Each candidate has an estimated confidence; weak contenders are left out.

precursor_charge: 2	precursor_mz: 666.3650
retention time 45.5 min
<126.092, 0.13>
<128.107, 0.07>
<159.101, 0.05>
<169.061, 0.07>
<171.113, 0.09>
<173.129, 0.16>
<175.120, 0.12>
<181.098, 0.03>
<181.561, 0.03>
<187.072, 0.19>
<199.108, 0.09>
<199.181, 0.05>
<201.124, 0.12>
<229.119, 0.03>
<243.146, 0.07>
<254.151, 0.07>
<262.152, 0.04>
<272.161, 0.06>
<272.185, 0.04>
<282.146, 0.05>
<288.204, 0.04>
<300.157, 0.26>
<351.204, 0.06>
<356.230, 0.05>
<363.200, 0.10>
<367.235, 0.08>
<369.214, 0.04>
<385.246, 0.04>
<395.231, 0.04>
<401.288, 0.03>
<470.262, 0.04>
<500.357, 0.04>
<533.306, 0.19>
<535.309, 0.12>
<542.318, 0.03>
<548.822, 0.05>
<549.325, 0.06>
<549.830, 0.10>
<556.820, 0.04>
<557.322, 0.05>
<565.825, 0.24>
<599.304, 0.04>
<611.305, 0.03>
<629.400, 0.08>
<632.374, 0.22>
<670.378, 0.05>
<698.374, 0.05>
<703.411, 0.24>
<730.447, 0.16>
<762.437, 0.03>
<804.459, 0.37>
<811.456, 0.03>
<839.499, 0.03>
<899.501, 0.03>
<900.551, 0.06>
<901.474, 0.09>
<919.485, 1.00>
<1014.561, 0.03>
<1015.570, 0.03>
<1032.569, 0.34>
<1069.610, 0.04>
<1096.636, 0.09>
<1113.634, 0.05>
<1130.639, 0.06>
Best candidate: EGLIDTAVK(+42.01)TSR
ID confidence: almost certain
Other possibilities: none
Mods: acetylation on K9
Molecular formula: C56H98N16O21
Error: +4.7 ppm
Bonds covered: 10 of 11
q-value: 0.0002
Protein: DNA-directed RNA polymerase I subunit RPA190 (RPA190, P10964)
Fragment assignments: 126.092 immonium K(ac)-NH3, 169.061 b2-H2O, 171.113 internal GL, 175.120 y1, 187.072 b2, 201.124 internal ID-CO, 229.119 internal ID, 262.152 y2, 272.161 a3, 282.146 b3-H2O, 300.157 b3, 363.200 y3, 395.231 b4-H2O, 533.306 y4, 611.305 b6-H2O, 632.374 y5, 703.411 y6, 804.459 y7, 901.474 y8-H2O, 919.485 y8, 1014.561 y9-H2O, 1015.570 y9-H2O 13C, 1032.569 y9

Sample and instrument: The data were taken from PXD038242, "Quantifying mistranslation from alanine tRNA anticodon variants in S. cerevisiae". Organism of origin: Saccharomyces cerevisiae. Sample details: material: cells; medium: medium lacking leucine and uracil. Digestion: trypsin. Instrument: Orbitrap Eclipse (fragmentation by HCD).